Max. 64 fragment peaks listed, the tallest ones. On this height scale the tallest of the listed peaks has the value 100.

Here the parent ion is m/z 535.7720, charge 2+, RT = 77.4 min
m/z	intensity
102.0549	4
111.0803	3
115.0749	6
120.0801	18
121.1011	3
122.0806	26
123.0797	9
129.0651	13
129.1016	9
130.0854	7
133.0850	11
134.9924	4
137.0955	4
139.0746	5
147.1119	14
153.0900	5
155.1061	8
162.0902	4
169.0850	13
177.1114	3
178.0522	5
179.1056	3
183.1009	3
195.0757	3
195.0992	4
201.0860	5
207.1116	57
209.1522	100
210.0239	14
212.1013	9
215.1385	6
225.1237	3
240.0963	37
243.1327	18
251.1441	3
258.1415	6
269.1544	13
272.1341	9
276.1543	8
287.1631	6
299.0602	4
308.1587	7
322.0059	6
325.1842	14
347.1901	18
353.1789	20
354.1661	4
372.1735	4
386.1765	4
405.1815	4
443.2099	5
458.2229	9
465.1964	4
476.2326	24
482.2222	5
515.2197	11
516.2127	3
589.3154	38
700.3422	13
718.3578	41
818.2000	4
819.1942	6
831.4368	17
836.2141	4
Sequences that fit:
1. (pyro)-QQIELEAEK (high)
PTMs: cyclisation to pyroglutamate on the N-terminus
Error: +0.3 ppm
Bond coverage: 7 of 8
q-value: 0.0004
Source protein: tRNA dimethylallyltransferase (miaA, Q9KV12)
Observed mass: 1069.529 Da
Assignments:
147.1119	y1
276.1543	y2
347.1901	y3
476.2326	y4
589.3154	y5
718.3578	y6
831.4368	y7
240.0963	b2
353.1789	b3
482.2222	b4
129.1016	y1-18
130.0854	y1-17
258.1415	y2-18
458.2229	y4-18
700.3422	y6-18
465.1964	b4-17
212.1013	a2
325.1842	a3
354.1661	ELE-18 internal
372.1735	ELE internal
443.2099	ELEA internal
102.0549	E immonium

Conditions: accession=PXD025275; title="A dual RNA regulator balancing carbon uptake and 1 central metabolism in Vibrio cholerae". Sample organism: Vibrio cholerae O1 biovar El Tor str. N16961. Sample details: material: cell lysate immunoprecipitate; genotype: wild type with empty vector control; treatment: anti-FLAG pull-down; medium: LB; time: mid-log phase. The protease here was trypsin. The mass spectrometer used was Q Exactive Plus, with HCD as the fragmentation method.